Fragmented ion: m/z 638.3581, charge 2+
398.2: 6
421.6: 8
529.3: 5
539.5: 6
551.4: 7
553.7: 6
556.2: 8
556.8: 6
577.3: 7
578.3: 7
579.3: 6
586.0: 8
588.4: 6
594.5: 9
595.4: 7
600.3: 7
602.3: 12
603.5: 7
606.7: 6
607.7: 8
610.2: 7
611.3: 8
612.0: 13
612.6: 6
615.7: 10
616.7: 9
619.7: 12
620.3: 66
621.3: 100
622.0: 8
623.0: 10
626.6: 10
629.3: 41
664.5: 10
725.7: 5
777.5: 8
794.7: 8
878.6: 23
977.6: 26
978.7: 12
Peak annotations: 629.3 [precursor-H2O 2+]; 977.6 [y8]; 878.6 [y7]; 978.7 [y8 M+1]; 664.5 [y5]; 594.5 [b5-H2O]; 777.5 [y6]; 551.4 [y4]; 553.7 [y9 2+]; 612.6 [b5]; 725.7 [b6]
Suggested sequence: (+57.02)-LKVTLLEC(+57.02)SR
Reliability: 70%

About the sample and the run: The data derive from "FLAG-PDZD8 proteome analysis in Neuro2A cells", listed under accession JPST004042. The specimen is from Mus musculus. enzyme=trypsin. The spectra were recorded on LTQ Orbitrap. Expect fragment mass errors of up to 0.5 m/z.